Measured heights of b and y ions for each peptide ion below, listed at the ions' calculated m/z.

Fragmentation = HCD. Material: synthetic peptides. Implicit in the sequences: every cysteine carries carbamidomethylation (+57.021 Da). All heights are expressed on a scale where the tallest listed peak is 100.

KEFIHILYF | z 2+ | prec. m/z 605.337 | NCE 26
1081.572 = 8% <y8>
1044.588 = 14% <b8>
952.529 = 7% <y7>
881.524 = 77% <b7>
805.461 = 2% <y6>
768.440 = 39% <b6>
692.377 = 13% <y5>
655.356 = 25% <b5>
555.318 = 3% <y4>
522.797 = 100% <b8²⁺>
518.297 = 10% <b4>
442.234 = 8% <y3>
441.266 = 68% <b7²⁺>
405.213 = 3% <b3>
384.724 = 26% <b6²⁺>
329.150 = 87% <y2>
328.182 = 8% <b5²⁺>
258.145 = 3% <b2>
166.086 = 16% <y1>

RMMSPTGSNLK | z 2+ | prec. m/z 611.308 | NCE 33
1075.502 = 16% <b10>
962.418 = 100% <b9>
848.375 = 33% <b8>
803.426 = 3% <y8>
761.343 = 23% <b7>
716.394 = 6% <y7>
704.322 = 20% <b6>
538.255 = 9% <b10²⁺>
518.293 = 6% <y5>
506.221 = 19% <b4>
461.272 = 4% <y4>
424.691 = 4% <b8²⁺>
419.189 = 8% <b3>
381.175 = 2% <b7²⁺>
374.240 = 4% <y3>
288.149 = 3% <b2>
260.197 = 17% <y2>
147.113 = 41% <y1>

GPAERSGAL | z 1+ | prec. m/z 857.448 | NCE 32
726.353 = 43% <b8>
655.316 = 14% <b7>
632.336 = 22% <y6>
598.294 = 24% <b6>
511.262 = 84% <b5>
503.294 = 100% <y5>
355.161 = 32% <b4>
226.119 = 30% <b3>
155.081 = 19% <b2>

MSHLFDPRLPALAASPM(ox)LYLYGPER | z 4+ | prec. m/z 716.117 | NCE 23
1254.619 = 3% <y10>
1121.082 = 3% <b20²⁺>
1064.540 = 9% <b19²⁺>
1010.531 = 16% <y8>
983.008 = 34% <b18²⁺>
926.466 = 53% <b17²⁺>
897.446 = 31% <y7>
853.436 = 6% <b23³⁺>
852.948 = 6% <b16²⁺>
804.422 = 53% <b15²⁺>
760.906 = 22% <b14²⁺>
747.723 = 9% <b20³⁺>
734.383 = 56% <y6>
731.318 = 66% <b6>
725.387 = 16% <b13²⁺>
711.050 = 16% <y19³⁺>
710.029 = 31% <b19³⁺>
689.869 = 6% <b12²⁺>
671.329 = 6% <y11²⁺>
655.674 = 22% <b18³⁺>
627.813 = 56% <y10²⁺>
621.299 = 100% <y5>
617.980 = 31% <b17³⁺>
469.223 = 6% <b4>
458.236 = 66% <y4>
449.227 = 6% <y7²⁺>
401.214 = 16% <y3>
367.695 = 3% <y6²⁺>
356.139 = 3% <b3>

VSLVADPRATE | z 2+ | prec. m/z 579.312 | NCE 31
1058.548 = 5% <y10>
971.516 = 7% <y9>
858.432 = 20% <y8>
759.363 = 31% <y7>
688.326 = 7% <y6>
573.299 = 100% <y5>
486.261 = 3% <y9²⁺>
429.719 = 2% <y8²⁺>
399.260 = 3% <b4>
300.192 = 14% <b3>
187.108 = 9% <b2>
148.060 = 2% <y1>

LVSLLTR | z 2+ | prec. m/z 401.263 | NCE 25
688.435 = 8% <y6>
589.367 = 100% <y5>
502.335 = 5% <y4>
389.251 = 7% <y3>
300.192 = 2% <b3>
276.167 = 2% <y2>
213.160 = 21% <b2>

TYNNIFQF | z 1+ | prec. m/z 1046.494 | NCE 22
881.415 = 38% <b7>
782.383 = 12% <y6>
753.357 = 38% <b6>
668.340 = 5% <y5>
606.288 = 100% <b5>
554.297 = 4% <y4>
493.204 = 29% <b4>
441.213 = 11% <y3>
379.161 = 2% <b3>
294.145 = 5% <y2>
265.118 = 1% <b2>

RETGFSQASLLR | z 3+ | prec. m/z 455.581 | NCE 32
877.416 = 2% <b8>
806.379 = 19% <b7>
774.447 = 8% <y7>
687.415 = 19% <y6>
678.321 = 27% <b6>
591.289 = 77% <b5>
559.356 = 100% <y5>
488.319 = 87% <y4>
444.220 = 78% <b4>
439.212 = 2% <b8²⁺>
403.693 = 1% <b7²⁺>
401.287 = 20% <y3>
387.199 = 5% <b3>
339.664 = 11% <b6²⁺>
296.148 = 3% <b5²⁺>
288.203 = 19% <y2>
286.151 = 3% <b2>
244.663 = 1% <y4²⁺>
175.119 = 22% <y1>

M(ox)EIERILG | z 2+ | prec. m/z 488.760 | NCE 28
829.478 = 30% <y7>
788.397 = 31% <b6>
700.435 = 100% <y6>
675.313 = 18% <b5>
587.351 = 75% <y5>
458.309 = 14% <y4>
451.244 = 4% <b7²⁺>
394.702 = 19% <b6²⁺>
390.169 = 17% <b3>
338.160 = 27% <b5²⁺>
277.085 = 35% <b2>
189.123 = 20% <y2>

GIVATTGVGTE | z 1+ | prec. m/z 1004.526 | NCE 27
857.473 = 21% <b10>
834.420 = 13% <y9>
756.425 = 28% <b9>
735.352 = 29% <y8>
699.404 = 99% <b8>
664.315 = 54% <y7>
600.335 = 100% <b7>
563.267 = 92% <y6>
543.314 = 27% <b6>
462.219 = 32% <y5>
442.266 = 37% <b5>
405.198 = 13% <y4>
341.218 = 35% <b4>
306.130 = 21% <y3>
270.181 = 40% <b3>
249.108 = 8% <y2>
171.113 = 9% <b2>
148.060 = 5% <y1>

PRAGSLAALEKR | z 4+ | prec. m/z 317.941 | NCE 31
724.410 = 11% <b8>
687.415 = 33% <y6>
653.373 = 43% <b7>
616.378 = 47% <y5>
582.336 = 49% <b6>
545.341 = 68% <y4>
469.252 = 66% <b5>
432.257 = 100% <y3>
400.753 = 7% <y7²⁺>
391.235 = 3% <y11³⁺>
382.220 = 28% <b4>
344.211 = 41% <y6²⁺>
327.190 = 9% <b7²⁺>
325.198 = 4% <b3>
308.692 = 42% <y5²⁺>
303.214 = 88% <y2>
291.672 = 8% <b6²⁺>
273.174 = 34% <y4²⁺>
254.161 = 31% <b2>
235.130 = 6% <b5²⁺>
191.614 = 5% <b4²⁺>
175.119 = 80% <y1>
163.103 = 2% <b3²⁺>
127.584 = 4% <b2²⁺>